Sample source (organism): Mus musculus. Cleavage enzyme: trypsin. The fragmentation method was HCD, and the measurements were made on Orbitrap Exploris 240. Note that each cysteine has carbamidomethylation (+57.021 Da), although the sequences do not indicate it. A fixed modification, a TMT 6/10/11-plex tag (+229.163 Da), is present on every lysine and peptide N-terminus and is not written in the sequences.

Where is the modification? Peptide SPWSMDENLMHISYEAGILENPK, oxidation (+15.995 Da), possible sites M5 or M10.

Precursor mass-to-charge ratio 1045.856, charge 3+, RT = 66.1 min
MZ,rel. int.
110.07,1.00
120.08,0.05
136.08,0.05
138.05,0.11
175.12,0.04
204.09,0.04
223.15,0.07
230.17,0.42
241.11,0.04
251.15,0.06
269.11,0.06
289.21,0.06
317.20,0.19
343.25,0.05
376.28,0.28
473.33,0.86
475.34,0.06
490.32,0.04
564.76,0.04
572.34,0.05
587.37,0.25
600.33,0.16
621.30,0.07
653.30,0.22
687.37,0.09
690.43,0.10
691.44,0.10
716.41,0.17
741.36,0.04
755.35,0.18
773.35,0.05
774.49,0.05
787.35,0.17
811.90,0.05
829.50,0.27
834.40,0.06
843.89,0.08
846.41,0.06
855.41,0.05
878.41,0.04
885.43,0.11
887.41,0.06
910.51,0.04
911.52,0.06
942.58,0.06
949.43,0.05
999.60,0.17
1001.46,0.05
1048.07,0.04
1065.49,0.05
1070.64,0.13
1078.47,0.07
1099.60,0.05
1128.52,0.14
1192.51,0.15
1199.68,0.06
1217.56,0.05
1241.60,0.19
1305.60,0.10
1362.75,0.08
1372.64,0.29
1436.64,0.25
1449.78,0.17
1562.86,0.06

The answer is M5, corresponding to SPWSM(ox)DENLMHISYEAGILENPK. M5 fits b(7) at 1078.47, b(8) at 1192.51 and b(9) at 1305.60; the alternative, M10, fails to.

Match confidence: 0.99
Fragment matches: {"immonium H": 110.07, "immonium Y": 136.08, "int. HI-CO": 223.15, "cleaved tag": 230.17, "int. MH-CO": 241.11, "int. HI": 251.15, "int. MH": 269.11, "a(1)": 289.21, "b(1)": 317.20, "y(1)": 376.28, "y(2)": 473.33, "a(3)": 572.34, "y(3)": 587.37, "b(3)": 600.33, "b(4)": 687.37, "y(4)": 716.41, "b(11)++": 787.35, "y(5)": 829.50, "b(5)": 834.40, "b(12)++": 843.89, "b(13)-H2O++": 878.41, "b(6)-CH4SO": 885.43, "b(13)++": 887.41, "y(6)": 942.58, "b(6)": 949.43, "y(7)": 999.60, "y(8)": 1070.64, "b(7)": 1078.47, "b(8)-CH4SO": 1128.52, "b(8)": 1192.51, "y(9)": 1199.68, "b(9)-CH4SO": 1241.60, "b(9)": 1305.60, "y(10)": 1362.75, "b(10)-CH4SO": 1372.64, "b(10)": 1436.64, "y(11)": 1449.78, "y(12)": 1562.86}